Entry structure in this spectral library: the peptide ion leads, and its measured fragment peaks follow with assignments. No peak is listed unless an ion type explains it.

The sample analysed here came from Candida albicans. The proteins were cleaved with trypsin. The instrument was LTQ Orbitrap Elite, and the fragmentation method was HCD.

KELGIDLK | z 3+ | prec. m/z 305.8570
101.108	7.1 <a1>,
129.103	93.8 <y1-18>,
130.087	70.5 <y1-17>,
143.119	14.4 <int LG-28>,
147.114	100.0 <y1>,
171.114	5.3 <int LG>,
201.124	57.7 <int ID-28>,
229.119	7.6 <int ID>,
240.135	24.6 <b2-18>,
241.119	5.2 <b2-17>,
242.187	6.8 <y2-18>,
258.146	16.1 <b2>,
260.198	56.7 <y2>,
286.141	5.8 <int GID>,
353.220	6.4 <b3-18>,
357.214	4.1 <y3-18>,
358.197	2.9 <y3-17>,
371.231	10.6 <b3>,
375.226	36.3 <y3>,
400.258	5.6 <a4>,
410.242	11.6 <b4-18>,
411.227	5.3 <b4-17>,
428.253	39.6 <b4>,
488.311	3.0 <y4>,
545.331	3.3 <y5>
Probability correct: 0.99

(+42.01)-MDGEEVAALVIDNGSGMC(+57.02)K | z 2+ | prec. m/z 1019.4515
102.056	10.5 <imm E>,
104.054	9.1 <imm M>,
129.103	18.7 <y1-18>,
130.087	8.3 <y1-17>,
133.044	8.7 <imm C(cam)>,
147.114	17.2 <y1>,
173.057	15.5 <int DG>,
174.060	27.8 <b1>,
187.072	32.2 <int GE>,
241.083	9.8 <int EE-18>,
259.093	25.0 <int EE>,
284.089	10.0 <int DGE-18>,
289.087	35.2 <b2>,
302.100	73.8 <int DGE>,
307.146	38.5 <y2>,
316.115	21.2 <int GEE>,
346.109	62.2 <b3>,
355.236	9.1 <int VAAL>,
431.144	51.0 <int DGEE>,
438.182	9.1 <y3>,
475.152	83.8 <b4>,
495.208	24.2 <y4>,
582.238	14.3 <y5>,
586.186	10.0 <b5-18>,
604.195	100.0 <b5>,
639.262	30.7 <y6>,
685.252	9.1 <b6-18>,
703.263	83.3 <b6>,
753.308	34.7 <y7>,
774.302	66.5 <b7>,
845.337	28.4 <b8>,
868.333	45.6 <y8>,
981.418	54.3 <y9>,
1080.488	47.6 <y10>,
1193.575	32.8 <y11>,
1264.607	34.4 <y12>,
1335.647	34.1 <y13>,
1434.703	8.9 <y14>,
1435.702	10.0 <y14 isotope>
Probability correct: 0.99